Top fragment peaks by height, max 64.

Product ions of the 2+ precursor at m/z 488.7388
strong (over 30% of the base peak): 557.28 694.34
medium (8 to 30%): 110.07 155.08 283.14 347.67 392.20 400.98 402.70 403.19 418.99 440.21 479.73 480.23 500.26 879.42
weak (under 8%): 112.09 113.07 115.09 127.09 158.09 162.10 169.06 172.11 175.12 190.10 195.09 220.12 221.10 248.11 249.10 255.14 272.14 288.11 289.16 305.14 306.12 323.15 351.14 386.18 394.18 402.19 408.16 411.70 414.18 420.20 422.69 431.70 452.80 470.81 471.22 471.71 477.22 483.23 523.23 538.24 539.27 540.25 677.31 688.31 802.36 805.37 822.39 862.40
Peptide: PGQHGPNNR (confidence 99%)
Modified residues: none
Cleavage: one end was not made by the enzyme
Order not fixed by the main ion series: P6-N7
Fragment matches:
557.28: y5
694.34: y6
347.67: y6²⁺
500.26: y4
283.14: b3
110.07: Imm-H
440.21: y8²⁺
879.42: y8
403.19: y7-NH3²⁺
480.23: prec-NH3²⁺
392.20: a4
479.73: prec-H2O²⁺
155.08: b2
540.25: y5-NH3
255.14: a3
677.31: y6-NH3
175.12: y1
420.20: b4
822.39: y7
431.70: y8-NH3²⁺
477.22: b5
127.09: a2
862.40: y8-NH3
323.15: int. GQH
195.09: int. HG
805.37: y7-NH3
483.23: y4-NH3
289.16: y2
402.19: b4-H2O
112.09: Imm-R-NH3
386.18: y3-NH3
411.70: y7²⁺
802.36: b8
272.14: y2-NH3
158.09: y1-NH3
688.31: b7

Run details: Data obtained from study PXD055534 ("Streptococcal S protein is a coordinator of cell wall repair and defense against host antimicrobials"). Taxonomy: Streptococcus pneumoniae D39. The sample: strain: D39; material: cell lysate; medium: C+Y medium; time: exponential phase (OD600 0.2); extract: GFP-Trap pull-down. Cleavage enzyme: trypsin. Instrument = Orbitrap Exploris 480.